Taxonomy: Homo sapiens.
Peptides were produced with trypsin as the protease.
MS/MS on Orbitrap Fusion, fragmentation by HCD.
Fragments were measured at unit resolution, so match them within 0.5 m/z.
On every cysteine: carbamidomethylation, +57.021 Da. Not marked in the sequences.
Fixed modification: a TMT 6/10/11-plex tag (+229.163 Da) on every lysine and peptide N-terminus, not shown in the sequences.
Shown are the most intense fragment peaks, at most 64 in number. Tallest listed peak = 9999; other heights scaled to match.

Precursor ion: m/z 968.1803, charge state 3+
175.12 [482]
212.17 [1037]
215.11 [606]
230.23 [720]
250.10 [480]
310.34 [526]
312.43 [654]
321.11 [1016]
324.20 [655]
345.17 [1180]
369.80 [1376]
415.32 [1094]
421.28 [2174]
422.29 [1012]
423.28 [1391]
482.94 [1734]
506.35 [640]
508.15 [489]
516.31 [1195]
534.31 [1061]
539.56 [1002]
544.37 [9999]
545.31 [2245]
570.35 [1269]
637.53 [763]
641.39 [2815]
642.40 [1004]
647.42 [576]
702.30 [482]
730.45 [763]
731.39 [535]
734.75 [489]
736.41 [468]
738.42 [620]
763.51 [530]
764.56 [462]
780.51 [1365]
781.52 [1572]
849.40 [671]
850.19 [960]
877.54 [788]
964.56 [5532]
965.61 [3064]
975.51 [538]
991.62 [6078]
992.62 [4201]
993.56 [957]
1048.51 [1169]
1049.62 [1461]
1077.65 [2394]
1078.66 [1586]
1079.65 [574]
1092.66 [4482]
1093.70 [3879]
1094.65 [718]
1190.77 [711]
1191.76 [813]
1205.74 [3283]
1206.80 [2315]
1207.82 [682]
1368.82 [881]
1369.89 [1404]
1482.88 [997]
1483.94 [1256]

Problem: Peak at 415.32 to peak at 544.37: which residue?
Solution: Taking the difference yields 129.05, in agreement with glutamate (E), residue mass 129.04.

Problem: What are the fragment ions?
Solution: 175.12 (y1), 423.28 (y3), 212.17 (y3++), 570.35 (y4), 780.51 (y6), 991.62 (y8), 1092.66 (y9), 1205.74 (y10), 1368.82 (y11), 1482.88 (y12), 415.32 (b2), 544.37 (b3), 641.39 (b4), 738.42 (b5), 369.80 (b5++), 964.56 (b7), 482.94 (b7++), 1077.65 (b8), 539.56 (b8++), 1190.77 (b9), 849.40 (b13++), 763.51 (y6-NH3), 877.54 (y7-NH3), 516.31 (a3), 1049.62 (a8), 545.31 (b3 13C), 642.40 (b4 13C), 965.61 (b7 13C), 992.62 (y8 13C), 1078.66 (b8 13C), 1093.70 (y9 13C), 1206.80 (y10 13C)

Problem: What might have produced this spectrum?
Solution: NAEPPPELLTENYITPNPIFFTR
Confidence: confident